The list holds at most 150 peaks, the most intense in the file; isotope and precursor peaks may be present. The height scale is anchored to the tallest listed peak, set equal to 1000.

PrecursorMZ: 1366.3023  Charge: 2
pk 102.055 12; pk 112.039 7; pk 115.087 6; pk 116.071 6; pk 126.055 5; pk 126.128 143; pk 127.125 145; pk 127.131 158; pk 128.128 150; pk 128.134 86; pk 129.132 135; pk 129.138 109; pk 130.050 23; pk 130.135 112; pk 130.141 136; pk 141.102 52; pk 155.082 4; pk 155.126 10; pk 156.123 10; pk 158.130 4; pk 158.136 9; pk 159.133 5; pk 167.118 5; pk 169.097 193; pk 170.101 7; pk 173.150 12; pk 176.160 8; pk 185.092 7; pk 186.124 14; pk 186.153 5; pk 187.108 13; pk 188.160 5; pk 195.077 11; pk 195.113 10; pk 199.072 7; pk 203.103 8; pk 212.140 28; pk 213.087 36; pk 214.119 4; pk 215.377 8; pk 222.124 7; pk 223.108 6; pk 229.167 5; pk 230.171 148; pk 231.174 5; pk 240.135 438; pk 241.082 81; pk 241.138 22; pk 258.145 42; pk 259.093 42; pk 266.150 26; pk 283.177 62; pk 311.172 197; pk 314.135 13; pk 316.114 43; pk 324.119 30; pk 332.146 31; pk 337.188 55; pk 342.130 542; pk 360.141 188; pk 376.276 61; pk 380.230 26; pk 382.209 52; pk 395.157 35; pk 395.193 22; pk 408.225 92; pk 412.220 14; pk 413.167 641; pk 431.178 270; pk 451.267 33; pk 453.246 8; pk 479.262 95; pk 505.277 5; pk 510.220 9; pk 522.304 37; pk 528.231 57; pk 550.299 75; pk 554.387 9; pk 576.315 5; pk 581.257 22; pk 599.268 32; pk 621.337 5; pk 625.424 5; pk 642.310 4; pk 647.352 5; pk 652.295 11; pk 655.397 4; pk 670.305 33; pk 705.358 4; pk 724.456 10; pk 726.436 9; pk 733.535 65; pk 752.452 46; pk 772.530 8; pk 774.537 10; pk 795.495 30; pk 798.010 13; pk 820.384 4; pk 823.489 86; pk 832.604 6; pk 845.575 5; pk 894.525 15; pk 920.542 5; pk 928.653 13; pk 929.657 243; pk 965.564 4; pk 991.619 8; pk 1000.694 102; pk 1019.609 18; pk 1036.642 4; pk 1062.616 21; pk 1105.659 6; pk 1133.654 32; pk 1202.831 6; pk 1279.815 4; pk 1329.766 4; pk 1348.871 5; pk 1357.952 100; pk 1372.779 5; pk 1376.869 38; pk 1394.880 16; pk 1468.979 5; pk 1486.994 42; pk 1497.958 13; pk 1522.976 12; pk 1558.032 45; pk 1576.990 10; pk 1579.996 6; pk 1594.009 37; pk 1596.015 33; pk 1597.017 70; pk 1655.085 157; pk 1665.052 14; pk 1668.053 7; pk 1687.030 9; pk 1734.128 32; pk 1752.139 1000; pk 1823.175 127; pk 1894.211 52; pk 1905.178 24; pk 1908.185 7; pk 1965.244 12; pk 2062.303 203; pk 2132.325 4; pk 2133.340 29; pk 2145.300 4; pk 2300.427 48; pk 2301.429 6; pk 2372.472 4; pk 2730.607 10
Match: [Acetyl]-SETAPAAPAAAPPAEK[TMT6plex]APVK[TMT6plex]K[TMT6plex]
Assignment confidence: 99%
Elemental formula: C115[13C]12H210N27[15N]3O35
Calculated mass: 2730.5889 Da
Matched intensity: 84%
Bonds covered: 19 of 20
Protein match: Histone H1.2 (H1-2, P16403)
Protein positions: 2-22
Organism: Homo sapiens
Measured neutral mass: 2730.590 Da
Stretches of unproven order: S1-E2
What each peak is: 376.276 y1, 733.535 y2, 832.604 y3, 929.657 y4, 1000.694 y5, 1357.952 y6, 1486.994 y7, 1558.032 y8, 1655.085 y9, 1752.139 y10, 1823.175 y11, 1894.211 y12, 1965.244 y13, 2062.303 y14, 2133.340 y15, 2372.472 y18, 259.093 b2, 360.141 b3, 431.178 b4, 528.231 b5, 599.268 b6, 670.305 b7, 1468.979 y7-H2O, 1734.128 y10-H2O, 241.082 b2-H2O, 342.130 b3-H2O, 413.167 b4-H2O, 510.220 b5-H2O, 581.257 b6-H2O, 652.295 b7-H2O, 820.384 b9-H2O, 102.055 a1, 332.146 a3, 642.310 a7, 141.102 internal AP-CO, 167.118 internal PP-CO, 169.097 internal AP, 195.113 internal PP, 214.119 internal AAA, 240.135 internal APA, 266.150 internal APP, 311.172 internal APAA, 337.188 internal PAAP, 395.193 internal PPAE, 408.225 internal PAAPA, 479.262 internal PAAPAA, 505.277 internal PAAAPP, 554.387 internal PVK[TMT6plex], 625.424 internal K[TMT6plex]APV, 655.397 internal PAEK[TMT6plex], 726.436 internal PAEK[TMT6plex]A, 752.452 internal PPAEK[TMT6plex], 823.489 internal PPAEK[TMT6plex]A, 230.171 tag ion, 126.128 tag reporter, 127.125 tag reporter, 127.131 tag reporter, 128.128 tag reporter, 128.134 tag reporter, 129.132 tag reporter, 129.138 tag reporter, 130.135 tag reporter, 130.141 tag reporter, 170.101 internal AP iso1, 231.174 tag ion iso1, 241.138 internal APA iso1

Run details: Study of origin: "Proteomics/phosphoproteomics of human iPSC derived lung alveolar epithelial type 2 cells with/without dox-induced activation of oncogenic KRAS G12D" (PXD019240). Species of origin: Homo sapiens. Sample details: strain: iPSC line with NKX2-1 GFP and SFTPC tdTomato reporters; material: iPSC-derived alveolar epithelial type 2 cells; genotype: doxycycline-inducible KRAS G12D in AAVS1; extract: whole proteome; tmt mix: doxycycline vs vehicle. Digestion protease: trypsin. Run on Q Exactive HF-X. Fragments with a clear isotope pattern were recalculated as singly charged ions.